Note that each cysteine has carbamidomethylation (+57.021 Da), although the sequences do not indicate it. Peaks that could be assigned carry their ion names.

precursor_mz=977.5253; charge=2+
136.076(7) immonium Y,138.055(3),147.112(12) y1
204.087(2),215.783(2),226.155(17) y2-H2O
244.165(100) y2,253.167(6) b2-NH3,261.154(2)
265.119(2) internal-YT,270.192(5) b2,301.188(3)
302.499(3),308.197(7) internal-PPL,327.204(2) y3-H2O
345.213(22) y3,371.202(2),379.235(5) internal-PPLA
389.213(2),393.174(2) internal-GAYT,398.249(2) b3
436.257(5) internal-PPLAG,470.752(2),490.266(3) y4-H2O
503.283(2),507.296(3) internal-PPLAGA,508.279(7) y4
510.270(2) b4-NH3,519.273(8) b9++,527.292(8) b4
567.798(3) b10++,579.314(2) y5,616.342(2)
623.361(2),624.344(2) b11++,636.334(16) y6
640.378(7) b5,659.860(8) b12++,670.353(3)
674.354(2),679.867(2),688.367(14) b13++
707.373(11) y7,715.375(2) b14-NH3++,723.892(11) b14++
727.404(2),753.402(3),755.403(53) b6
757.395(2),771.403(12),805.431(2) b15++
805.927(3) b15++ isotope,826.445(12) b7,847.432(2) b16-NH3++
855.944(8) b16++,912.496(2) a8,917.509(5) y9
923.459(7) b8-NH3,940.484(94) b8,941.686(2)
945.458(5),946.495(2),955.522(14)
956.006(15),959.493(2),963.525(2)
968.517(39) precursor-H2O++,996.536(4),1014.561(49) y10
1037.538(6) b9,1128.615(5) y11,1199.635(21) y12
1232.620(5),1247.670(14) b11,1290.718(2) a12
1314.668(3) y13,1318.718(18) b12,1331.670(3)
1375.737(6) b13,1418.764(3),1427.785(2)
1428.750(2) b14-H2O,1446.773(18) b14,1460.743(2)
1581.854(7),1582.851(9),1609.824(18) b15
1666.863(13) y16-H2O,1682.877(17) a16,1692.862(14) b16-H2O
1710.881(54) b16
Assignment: LRQEIDANPPLAGAYTPK
Match probability: 99%
Competing matches: none
Modified residues: none; Formula: C87H140N24O27; Explained intensity: 86%; Backbone bonds with an ion: 16 of 17; Measured neutral mass: 1953.036 Da; Residues the ladder does not order: L1-R2

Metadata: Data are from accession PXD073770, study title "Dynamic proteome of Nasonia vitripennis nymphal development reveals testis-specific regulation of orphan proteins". Sample from Nasonia vitripennis. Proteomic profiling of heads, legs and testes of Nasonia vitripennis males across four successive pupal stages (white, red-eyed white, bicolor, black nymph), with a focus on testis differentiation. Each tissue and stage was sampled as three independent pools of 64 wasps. Digestion protease: trypsin. Instrument of acquisition: Q Exactive HF.